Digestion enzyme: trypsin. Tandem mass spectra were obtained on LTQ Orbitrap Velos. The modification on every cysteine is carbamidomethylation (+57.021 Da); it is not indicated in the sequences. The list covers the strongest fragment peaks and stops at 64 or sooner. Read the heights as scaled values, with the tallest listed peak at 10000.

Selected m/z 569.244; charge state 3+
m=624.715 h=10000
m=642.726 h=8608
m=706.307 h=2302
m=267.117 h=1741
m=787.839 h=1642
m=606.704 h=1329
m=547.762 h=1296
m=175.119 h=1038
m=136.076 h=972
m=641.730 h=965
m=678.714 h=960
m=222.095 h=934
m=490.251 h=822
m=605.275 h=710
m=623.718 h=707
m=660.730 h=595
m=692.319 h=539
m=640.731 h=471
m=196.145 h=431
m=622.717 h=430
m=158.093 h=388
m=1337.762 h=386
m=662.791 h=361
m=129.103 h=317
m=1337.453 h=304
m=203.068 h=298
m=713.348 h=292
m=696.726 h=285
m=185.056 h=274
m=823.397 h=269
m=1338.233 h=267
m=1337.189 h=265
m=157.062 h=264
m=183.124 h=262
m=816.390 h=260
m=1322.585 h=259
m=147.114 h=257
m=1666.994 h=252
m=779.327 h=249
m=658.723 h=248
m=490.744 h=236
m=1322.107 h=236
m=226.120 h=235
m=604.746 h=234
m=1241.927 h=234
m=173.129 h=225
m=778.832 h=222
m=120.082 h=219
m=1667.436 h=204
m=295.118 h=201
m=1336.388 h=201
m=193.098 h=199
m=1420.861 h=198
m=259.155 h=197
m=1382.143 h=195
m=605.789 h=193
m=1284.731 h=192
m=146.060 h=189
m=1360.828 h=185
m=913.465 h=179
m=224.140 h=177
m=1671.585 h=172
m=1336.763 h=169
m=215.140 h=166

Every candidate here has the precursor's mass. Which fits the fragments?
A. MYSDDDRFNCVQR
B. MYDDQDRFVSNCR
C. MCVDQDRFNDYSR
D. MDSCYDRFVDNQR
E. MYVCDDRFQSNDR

The peptide is MYSDDDRFNCVQR (A). Looking at matched b and y ions, we get 8 for A, 3 for B, 2 for C, 2 for D and 3 for E.

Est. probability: 99%
Labelled peaks:
175.119 y1
823.397 y6
490.251 y7 2+
547.762 y8 2+
605.275 y9 2+
662.791 y10 2+
706.307 y11 2+
787.839 y12 2+
158.093 y1-NH3
778.832 y12-H2O 2+
779.327 y12-NH3 2+
267.117 a2
120.082 imm(F)
136.076 imm(Y)